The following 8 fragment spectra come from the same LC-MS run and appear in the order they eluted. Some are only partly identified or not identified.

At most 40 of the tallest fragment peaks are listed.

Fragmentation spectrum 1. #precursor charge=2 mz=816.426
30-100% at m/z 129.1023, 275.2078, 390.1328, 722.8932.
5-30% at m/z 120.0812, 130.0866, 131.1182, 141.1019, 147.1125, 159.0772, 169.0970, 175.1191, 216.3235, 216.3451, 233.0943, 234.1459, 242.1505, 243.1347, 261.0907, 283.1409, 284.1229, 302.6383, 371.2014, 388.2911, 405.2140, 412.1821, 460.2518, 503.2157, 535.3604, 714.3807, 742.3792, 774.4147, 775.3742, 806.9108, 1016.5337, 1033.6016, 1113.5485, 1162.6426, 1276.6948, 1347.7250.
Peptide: DAPANEQQELFIKK isolated at M+1
Conf.: 99%
Peak assignments: 120.0812 is Imm-F; 129.1023 is y1-H2O; 130.0866 is y1-NH3; 147.1125 is y1; 159.0772 is a2; 275.2078 is y2; 283.1409 is int PAN; 284.1229 is b3; 388.2911 is y3; 412.1821 is int PANE; 535.3604 is y4; 714.3807 is y12-NH3++; 722.8932 is y12++; 806.9108 is p-H2O++; 1033.6016 is y8; 1162.6426 is y9; 1276.6948 is y10; 1347.7250 is y11

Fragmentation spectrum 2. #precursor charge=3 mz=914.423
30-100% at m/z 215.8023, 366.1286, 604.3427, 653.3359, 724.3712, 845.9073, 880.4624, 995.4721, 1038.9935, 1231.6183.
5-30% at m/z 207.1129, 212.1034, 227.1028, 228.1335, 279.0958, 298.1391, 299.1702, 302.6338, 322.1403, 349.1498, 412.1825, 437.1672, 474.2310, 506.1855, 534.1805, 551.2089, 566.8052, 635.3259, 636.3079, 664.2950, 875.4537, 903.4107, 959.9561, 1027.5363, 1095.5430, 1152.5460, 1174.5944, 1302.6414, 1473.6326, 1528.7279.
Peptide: SDYANLSALDNEEADRTGVDLGTTGR isolated at M+1
Conf.: 90%
Peak assignments: 228.1335 is int NL; 279.0958 is int DY; 299.1702 is int ANL; 349.1498 is int YAN; 366.1286 is b3; 437.1672 is b4; 474.2310 is y5-NH3; 534.1805 is b5-NH3; 551.2089 is b5; 566.8052 is y11++; 604.3427 is y6; 664.2950 is b6; 724.3712 is y14++; 845.9073 is y16++; 875.4537 is y9; 903.4107 is y17++; 959.9561 is y18++; 995.4721 is y19++; 1038.9935 is y20++; 1095.5430 is y21++; 1152.5460 is y22++

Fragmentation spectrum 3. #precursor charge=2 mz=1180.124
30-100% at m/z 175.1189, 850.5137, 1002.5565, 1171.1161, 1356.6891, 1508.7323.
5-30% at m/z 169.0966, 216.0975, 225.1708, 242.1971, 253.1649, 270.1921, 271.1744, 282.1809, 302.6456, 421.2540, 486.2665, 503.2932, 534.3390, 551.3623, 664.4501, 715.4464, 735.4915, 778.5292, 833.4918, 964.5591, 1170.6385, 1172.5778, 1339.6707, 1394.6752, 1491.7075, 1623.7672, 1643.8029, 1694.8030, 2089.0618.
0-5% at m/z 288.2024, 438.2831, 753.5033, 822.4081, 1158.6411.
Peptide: RLPAIIADNGGYDSAELVSQLR isolated at M+1
Conf.: 99%
Peak assignments: 169.0966 is int PA; 175.1189 is y1; 216.0975 is int SQ; 242.1971 is a2; 253.1649 is b2-NH3; 270.1921 is b2; 271.1744 is y2-NH3; 282.1809 is int LPA; 288.2024 is y2; 421.2540 is b4-NH3; 438.2831 is b4; 486.2665 is y4-NH3; 503.2932 is y4; 534.3390 is b5-NH3; 551.3623 is b5; 664.4501 is b6; 715.4464 is y6; 735.4915 is b7; 822.4081 is b16++; 833.4918 is b8-NH3; 850.5137 is b8; 964.5591 is b9; 1002.5565 is y9; 1171.1161 is p-NH3++; 1339.6707 is b13-NH3; 1356.6891 is b13; 1491.7075 is y14-NH3; 1508.7323 is y14; 1623.7672 is y15; 1643.8029 is b16; 1694.8030 is y16; 2089.0618 is y20

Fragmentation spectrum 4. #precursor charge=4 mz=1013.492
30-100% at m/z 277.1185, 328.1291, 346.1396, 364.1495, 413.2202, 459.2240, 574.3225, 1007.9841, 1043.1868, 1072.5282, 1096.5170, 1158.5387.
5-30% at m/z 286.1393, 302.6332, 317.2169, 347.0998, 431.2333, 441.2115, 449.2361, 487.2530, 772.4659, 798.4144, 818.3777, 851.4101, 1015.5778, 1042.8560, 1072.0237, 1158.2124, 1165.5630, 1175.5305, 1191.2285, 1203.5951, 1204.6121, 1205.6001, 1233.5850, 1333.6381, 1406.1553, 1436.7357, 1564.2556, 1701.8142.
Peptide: EFSIVDAC[+57.0215]PYSISLHWKPTDGVVEVERDEDAGEVAK isolated at M+3
Conf.: 90%
Peak assignments: 277.1185 is b2; 286.1393 is int VDA; 317.2169 is y3; 346.1396 is b3-H2O; 347.0998 is int DAC[+57.0215]; 364.1495 is b3; 459.2240 is b4-H2O; 574.3225 is y6; 818.3777 is y8; 851.4101 is y16++; 1007.9841 is y19++; 1042.8560 is y28+++; 1043.1868 is y28+++ M+1; 1072.0237 is y20++; 1072.5282 is y20++ M+1; 1158.2124 is y31+++; 1158.5387 is y31+++ M+1; 1165.5630 is b20-NH3++; 1191.2285 is y32+++; 1233.5850 is y22++; 1333.6381 is y24++; 1701.8142 is y16

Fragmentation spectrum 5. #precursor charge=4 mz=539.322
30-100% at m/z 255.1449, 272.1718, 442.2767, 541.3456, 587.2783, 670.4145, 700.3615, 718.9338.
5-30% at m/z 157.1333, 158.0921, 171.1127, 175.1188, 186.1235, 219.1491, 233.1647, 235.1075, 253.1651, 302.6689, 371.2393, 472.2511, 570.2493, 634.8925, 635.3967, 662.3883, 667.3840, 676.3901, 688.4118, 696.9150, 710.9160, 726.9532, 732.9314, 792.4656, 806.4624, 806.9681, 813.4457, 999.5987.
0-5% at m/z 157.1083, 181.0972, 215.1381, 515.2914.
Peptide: RLSDDILALRPTLFVAVPR isolated at M+2
Conf.: 99%
Peak assignments: 157.1083 is y1-H2O; 158.0921 is y1-NH3; 171.1127 is int VA; 175.1188 is y1; 186.1235 is y3++; 215.1381 is int TL; 253.1651 is b2-NH3; 255.1449 is y2-NH3; 272.1718 is y2; 371.2393 is y3; 442.2767 is y4; 472.2511 is b4; 541.3456 is y5; 570.2493 is b5-NH3; 587.2783 is b5; 634.8925 is y11++; 635.3967 is y11++ M+1; 667.3840 is b12-H2O++; 670.4145 is y12++; 676.3901 is b12++; 688.4118 is y6; 700.3615 is b6; 726.9532 is y13++; 732.9314 is b13++; 806.4624 is b14++; 806.9681 is b14++ M+1; 813.4457 is b7; 999.5987 is y9

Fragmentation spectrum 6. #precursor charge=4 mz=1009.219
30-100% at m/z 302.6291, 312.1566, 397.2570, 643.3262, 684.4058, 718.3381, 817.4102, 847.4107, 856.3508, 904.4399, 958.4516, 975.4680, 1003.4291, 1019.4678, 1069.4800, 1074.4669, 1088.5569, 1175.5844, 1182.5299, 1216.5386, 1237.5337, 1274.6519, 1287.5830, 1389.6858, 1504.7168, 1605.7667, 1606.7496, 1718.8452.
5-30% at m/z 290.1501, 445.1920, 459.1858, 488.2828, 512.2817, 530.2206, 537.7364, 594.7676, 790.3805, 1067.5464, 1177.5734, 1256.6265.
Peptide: VNPSQTHSSMFAYGQDSSAFAVLTDDVSLQGFMDHLK isolated at M+3
Conf.: 65%
Could also be: VNPSQTHSSMFAYGQ[+0.9840]DSSAFAVLTDDVSLQGFMDHLK isolated at M+2 (confidence 20%)
Peak assignments under the best match: 290.1501 is int AFA; 397.2570 is y3; 445.1920 is int LTDD; 512.2817 is y4; 643.3262 is y5; 790.3805 is y6; 847.4107 is y7; 958.4516 is y8-NH3; 975.4680 is y8; 1069.4800 is b10; 1088.5569 is y9; 1175.5844 is y10; 1216.5386 is b11; 1256.6265 is y11-H2O; 1274.6519 is y11; 1287.5830 is b12; 1389.6858 is y12; 1504.7168 is y13; 1605.7667 is y14; 1718.8452 is y15

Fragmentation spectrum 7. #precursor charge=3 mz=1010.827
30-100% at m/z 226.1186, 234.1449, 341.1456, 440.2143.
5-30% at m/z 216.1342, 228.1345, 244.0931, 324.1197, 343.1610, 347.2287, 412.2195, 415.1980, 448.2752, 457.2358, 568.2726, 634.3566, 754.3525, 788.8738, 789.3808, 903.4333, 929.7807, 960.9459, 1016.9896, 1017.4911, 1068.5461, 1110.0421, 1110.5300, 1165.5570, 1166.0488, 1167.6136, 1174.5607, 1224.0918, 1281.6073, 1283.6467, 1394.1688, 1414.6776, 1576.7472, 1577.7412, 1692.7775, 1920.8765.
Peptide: AGIPQDVQ[+0.9840]WLDIDYMDVYRDWTLSK isolated at M+2
Conf.: 70%
Could also be: AGIPQDVQWLDIDYMDVYRDWTLSK isolated at M+3 (confidence 20%)
Peak assignments under the best match: 216.1342 is y2-H2O; 234.1449 is y2; 341.1456 is int PQD; 343.1610 is int QDV; 347.2287 is y3; 415.1980 is int VQ[+0.9840]W; 440.2143 is int PQDV; 448.2752 is y4; 634.3566 is y5; 788.8738 is y12++; 789.3808 is y12++ M+1; 1016.9896 is y16++; 1017.4911 is y16++ M+1; 1068.5461 is y8; 1110.0421 is y17++; 1165.5570 is y18-H2O++; 1166.0488 is y18-NH3++; 1167.6136 is y9; 1174.5607 is y18++; 1224.0918 is y19++; 1281.6073 is y20++; 1394.1688 is y22++; 1576.7472 is y12; 1577.7412 is y12 M+1

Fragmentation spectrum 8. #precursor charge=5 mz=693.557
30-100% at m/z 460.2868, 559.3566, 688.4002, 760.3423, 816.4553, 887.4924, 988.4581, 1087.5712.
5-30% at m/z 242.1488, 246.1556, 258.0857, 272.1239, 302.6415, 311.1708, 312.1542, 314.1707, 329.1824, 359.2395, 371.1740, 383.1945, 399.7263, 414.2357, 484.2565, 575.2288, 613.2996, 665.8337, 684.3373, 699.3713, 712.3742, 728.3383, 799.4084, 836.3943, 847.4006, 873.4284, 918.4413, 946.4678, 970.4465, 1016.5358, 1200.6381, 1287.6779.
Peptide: GKVESGSDLDPC[+57.0215]ILEAYVLQSLAEAQEVTIAR isolated at M+2
Conf.: 98%
Peak assignments: 242.1488 is int LQ; 246.1556 is y2; 272.1239 is int AEA; 311.1708 is int LQS-H2O; 314.1707 is int LEA; 329.1824 is int LQS; 359.2395 is y3; 371.1740 is int PC[+57.0215]I; 399.7263 is y7-H2O++; 414.2357 is b4; 460.2868 is y4; 484.2565 is int PC[+57.0215]IL; 559.3566 is y5; 613.2996 is int PC[+57.0215]ILE; 684.3373 is int PC[+57.0215]ILEA; 688.4002 is y6; 699.3713 is y13-H2O++; 760.3423 is b8; 816.4553 is y7; 836.3943 is b16++; 873.4284 is b9; 887.4924 is y8; 970.4465 is b10-H2O; 988.4581 is b10; 1016.5358 is y9; 1087.5712 is y10; 1287.6779 is y12

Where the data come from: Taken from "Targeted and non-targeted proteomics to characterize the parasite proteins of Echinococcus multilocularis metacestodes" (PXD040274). Material from Echinococcus multilocularis was analysed. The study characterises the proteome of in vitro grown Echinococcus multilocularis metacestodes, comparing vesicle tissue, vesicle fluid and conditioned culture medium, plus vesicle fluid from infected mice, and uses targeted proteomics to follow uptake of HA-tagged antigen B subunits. Conditions of this sample: material: metacestode vesicle tissue; method: nanoLC C18, Q Exactive, data-dependent label-free. Proteins were digested with trypsin. Fragmentation | HCD.